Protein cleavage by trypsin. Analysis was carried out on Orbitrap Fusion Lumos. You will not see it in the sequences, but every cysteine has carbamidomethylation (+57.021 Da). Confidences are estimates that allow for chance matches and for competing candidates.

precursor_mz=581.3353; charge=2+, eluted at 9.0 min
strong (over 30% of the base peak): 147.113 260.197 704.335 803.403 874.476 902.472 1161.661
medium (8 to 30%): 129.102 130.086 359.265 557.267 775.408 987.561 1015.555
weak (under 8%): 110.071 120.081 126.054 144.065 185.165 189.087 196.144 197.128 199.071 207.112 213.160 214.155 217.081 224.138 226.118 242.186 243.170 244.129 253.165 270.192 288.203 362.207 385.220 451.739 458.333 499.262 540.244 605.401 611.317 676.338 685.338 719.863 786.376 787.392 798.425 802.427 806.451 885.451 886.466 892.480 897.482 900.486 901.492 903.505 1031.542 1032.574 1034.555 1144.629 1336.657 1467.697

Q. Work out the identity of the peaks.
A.
* 147.11 = y1
* 260.20 = y2
* 359.27 = y3
* 458.33 = y4
* 605.40 = y5
* 892.48 = y8
* 270.19 = b2
* 385.22 = b3
* 557.27 = b5
* 704.34 = b6
* 803.40 = b7
* 902.47 = b8
* 451.74 = b8^2
* 1015.56 = b9
* 129.10 = y1-H2O
* 130.09 = y1-NH3
* 242.19 = y2-H2O
* 243.17 = y2-NH3
* 1031.54 = y9-NH3
* 253.17 = b2-NH3
* 540.24 = b5-NH3
* 786.38 = b7-NH3
* 885.45 = b8-NH3
* 676.34 = a6
* 775.41 = a7
* 874.48 = a8
* 987.56 = a9
* 1161.66 = p
* 185.17 = internal VL-CO
* 213.16 = internal VL
* 120.08 = F immonium

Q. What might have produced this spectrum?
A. IRDGDFVVLK
Certainty: 99%